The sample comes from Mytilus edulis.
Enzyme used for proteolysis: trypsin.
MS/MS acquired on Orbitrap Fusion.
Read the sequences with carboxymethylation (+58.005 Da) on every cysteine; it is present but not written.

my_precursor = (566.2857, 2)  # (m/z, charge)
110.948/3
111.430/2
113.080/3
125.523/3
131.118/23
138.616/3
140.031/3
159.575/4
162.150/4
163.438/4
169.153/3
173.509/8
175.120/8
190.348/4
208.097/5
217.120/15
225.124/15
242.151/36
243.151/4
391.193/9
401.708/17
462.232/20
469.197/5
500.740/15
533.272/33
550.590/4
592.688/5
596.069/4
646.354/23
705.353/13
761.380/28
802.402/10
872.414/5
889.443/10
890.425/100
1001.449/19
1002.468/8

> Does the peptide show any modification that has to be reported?
Modifications to report: none.

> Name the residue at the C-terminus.
R = arginine.

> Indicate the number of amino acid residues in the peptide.
It contains 10 residues.

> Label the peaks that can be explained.
175.120 y1, 391.193 y3, 462.232 y4, 533.272 y5, 646.354 y6, 761.380 y7, 890.425 y8, 242.151 b2, 872.414 y8-H2O, 1001.449 y9-NH3, 500.740 y9-H2O++, 225.124 b2-NH3, 469.197 b4-NH3

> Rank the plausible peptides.
LQEDLAASER
Confidence: 99%

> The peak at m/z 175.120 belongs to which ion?
The signal at m/z 175.120 corresponds to y1, namely the last residue (R), charge 1+.

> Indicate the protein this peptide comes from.
MYH9s (MEDL_12485, A0A8S3QQ76), residues 1706 to 1715.